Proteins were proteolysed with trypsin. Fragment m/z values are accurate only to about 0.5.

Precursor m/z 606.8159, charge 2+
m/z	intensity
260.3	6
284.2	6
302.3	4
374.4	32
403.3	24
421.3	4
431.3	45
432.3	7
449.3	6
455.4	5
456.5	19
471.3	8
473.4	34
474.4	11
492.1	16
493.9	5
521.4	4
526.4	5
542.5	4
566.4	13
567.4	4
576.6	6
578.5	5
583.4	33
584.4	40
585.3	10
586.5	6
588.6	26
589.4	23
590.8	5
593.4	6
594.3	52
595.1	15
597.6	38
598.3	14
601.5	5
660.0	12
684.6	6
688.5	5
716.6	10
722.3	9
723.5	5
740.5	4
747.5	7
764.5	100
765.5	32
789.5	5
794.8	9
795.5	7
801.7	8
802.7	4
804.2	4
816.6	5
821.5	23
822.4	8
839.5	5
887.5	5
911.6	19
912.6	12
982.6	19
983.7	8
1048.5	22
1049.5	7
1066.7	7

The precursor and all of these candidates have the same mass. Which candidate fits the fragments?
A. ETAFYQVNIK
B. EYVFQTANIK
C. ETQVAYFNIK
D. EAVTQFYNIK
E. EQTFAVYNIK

Answer: A (ETAFYQVNIK). b and y ions matched in the spectrum: 15 for A, 6 for B, 9 for C, 6 for D and 5 for E.

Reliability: very strong, 99%
Annotated peaks: 260.3 [y2], 374.4 [y3], 473.4 [y4], 601.5 [y5], 764.5 [y6], 911.6 [y7], 456.5 [y7²⁺], 982.6 [y8], 492.1 [y8²⁺], 542.5 [y9²⁺], 302.3 [b3], 449.3 [b4], 740.5 [b6], 839.5 [b7], 455.4 [y4-H2O], 747.5 [y6-NH3], 284.2 [b3-H2O], 431.3 [b4-H2O], 594.3 [b5-H2O], 722.3 [b6-H2O], 821.5 [b7-H2O], 1048.5 [b9-H2O], 421.3 [a4], 597.6 [precursor-H2O²⁺], 474.4 [y4+i], 595.1 [b5-H2O+i], 723.5 [b6-H2O+i], 765.5 [y6+i], 912.6 [y7+i], 983.7 [y8+i]